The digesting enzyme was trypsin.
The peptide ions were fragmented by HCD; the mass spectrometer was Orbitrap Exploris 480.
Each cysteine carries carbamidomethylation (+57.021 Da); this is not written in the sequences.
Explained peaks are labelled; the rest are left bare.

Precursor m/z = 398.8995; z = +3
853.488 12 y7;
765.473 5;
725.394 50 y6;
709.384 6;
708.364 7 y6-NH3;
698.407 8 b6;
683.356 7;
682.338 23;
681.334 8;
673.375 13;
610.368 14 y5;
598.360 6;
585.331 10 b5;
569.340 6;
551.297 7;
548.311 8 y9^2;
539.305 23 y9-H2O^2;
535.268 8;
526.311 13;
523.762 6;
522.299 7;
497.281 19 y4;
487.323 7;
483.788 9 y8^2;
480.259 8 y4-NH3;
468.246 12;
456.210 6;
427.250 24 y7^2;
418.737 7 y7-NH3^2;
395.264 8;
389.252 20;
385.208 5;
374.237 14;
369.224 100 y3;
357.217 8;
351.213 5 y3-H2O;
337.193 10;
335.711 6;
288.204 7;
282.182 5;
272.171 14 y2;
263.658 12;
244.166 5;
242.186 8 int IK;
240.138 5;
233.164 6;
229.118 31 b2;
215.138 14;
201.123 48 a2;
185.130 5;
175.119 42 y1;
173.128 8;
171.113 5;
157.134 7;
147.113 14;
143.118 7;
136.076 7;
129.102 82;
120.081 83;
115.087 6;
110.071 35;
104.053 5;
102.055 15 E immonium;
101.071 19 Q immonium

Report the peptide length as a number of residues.
Residue count: 10.

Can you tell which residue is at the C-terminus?
R (arginine).

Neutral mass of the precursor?
By the relation M = (m/z − 1.00728) × 3, M is 1193.677 Da.

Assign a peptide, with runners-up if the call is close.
{"VEIKDIQPPR": "99%"}

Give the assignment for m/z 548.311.
What appears at m/z 548.311 is y9^2, namely the last 9 residues (EIKDIQPPR), charge 2+.